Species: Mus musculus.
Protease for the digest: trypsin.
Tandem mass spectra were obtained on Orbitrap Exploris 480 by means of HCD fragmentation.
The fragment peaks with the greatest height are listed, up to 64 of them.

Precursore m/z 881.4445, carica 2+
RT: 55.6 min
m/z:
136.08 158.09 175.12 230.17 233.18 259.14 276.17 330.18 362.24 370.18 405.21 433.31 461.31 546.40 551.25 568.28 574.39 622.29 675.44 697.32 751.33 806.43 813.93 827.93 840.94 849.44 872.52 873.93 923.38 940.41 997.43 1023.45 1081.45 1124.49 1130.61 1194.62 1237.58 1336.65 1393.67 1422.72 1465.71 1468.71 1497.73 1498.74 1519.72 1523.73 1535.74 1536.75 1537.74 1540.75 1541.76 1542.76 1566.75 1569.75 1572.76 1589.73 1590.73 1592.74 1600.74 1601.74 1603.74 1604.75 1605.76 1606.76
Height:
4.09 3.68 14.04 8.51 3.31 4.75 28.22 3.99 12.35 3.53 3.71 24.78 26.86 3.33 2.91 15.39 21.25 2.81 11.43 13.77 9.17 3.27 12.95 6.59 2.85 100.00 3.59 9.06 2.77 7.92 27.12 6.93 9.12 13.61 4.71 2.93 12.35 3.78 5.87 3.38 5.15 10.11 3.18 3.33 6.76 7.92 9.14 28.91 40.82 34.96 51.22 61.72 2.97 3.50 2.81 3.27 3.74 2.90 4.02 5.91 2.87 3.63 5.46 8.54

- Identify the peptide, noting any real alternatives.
  [TMTpro]-GVITM[Oxidation]NEEYETR (confidence 0.99)

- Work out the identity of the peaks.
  {"136.08": "Imm-Y", "158.09": "y1-NH3", "175.12": "y1", "259.14": "y2-NH3", "276.17": "y2", "362.24": "b1", "405.21": "y3", "433.31": "a2", "461.31": "b2", "546.40": "a3", "551.25": "y4-NH3", "568.28": "y4", "574.39": "b3", "675.44": "b4", "697.32": "y5", "849.44": "p-CH4SO++", "872.52": "b6-CH4SO", "923.38": "y7-NH3", "940.41": "y7", "1023.45": "y8-CH4SO", "1124.49": "y9-CH4SO", "1130.61": "b8-CH4SO", "1194.62": "b8", "1237.58": "y10-CH4SO", "1336.65": "y11-CH4SO", "1422.72": "b10-CH4SO", "1468.71": "b10-H2O", "1569.75": "b11-H2O"}

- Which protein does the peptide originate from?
  Phosphatidylglycerophosphatase and protein-tyrosine phosphatase 1 (Ptpmt1, Q66GT5), residues 67 to 78.

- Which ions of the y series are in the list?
  y1, y2, y3, y4, y5 and y7.

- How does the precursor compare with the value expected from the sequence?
  By calculation the m/z is 881.4361, which means an error of +9.6 ppm.

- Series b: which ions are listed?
  b1, b2, b3, b4 and b8.